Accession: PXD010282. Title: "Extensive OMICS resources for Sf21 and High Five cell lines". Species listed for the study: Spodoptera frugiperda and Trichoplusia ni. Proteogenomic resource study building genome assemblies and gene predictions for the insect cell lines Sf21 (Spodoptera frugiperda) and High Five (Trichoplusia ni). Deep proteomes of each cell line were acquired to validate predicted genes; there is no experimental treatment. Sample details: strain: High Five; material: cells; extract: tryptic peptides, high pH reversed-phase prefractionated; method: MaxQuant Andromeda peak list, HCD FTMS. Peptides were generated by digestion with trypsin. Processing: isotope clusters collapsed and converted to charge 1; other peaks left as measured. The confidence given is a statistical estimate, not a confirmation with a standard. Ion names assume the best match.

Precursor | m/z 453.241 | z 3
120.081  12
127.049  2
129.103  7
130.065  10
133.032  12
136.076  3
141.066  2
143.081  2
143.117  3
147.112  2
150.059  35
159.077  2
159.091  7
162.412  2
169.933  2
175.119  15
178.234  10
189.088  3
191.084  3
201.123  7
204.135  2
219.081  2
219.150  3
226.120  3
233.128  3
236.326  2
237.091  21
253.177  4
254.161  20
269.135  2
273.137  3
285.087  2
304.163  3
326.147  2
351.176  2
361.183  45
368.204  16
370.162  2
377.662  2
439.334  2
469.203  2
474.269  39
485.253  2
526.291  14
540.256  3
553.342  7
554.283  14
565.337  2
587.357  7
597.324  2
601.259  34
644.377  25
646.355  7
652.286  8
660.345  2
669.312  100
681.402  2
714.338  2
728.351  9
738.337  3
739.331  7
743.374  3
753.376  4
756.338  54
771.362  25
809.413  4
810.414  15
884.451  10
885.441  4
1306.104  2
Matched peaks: y3 = 361.183 | y4 = 474.269 | b6 = 601.259 | b8 = 771.362 | y6 = 644.377 | y1 = 175.119 | b9 = 884.451 | y5 = 587.357 | y2 = 304.163 | a8 = 743.374 | b7 = 714.338 | b5-NH3 = 469.203
Best candidate: KGDQGDIGLIGER
How sure: 99%
Modified residues: none | Share of listed intensity explained: 30% | Bonds covered: 7 of 12 | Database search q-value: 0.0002 | Taxon: Trichoplusia ni | Precursor neutral mass: 1356.701 Da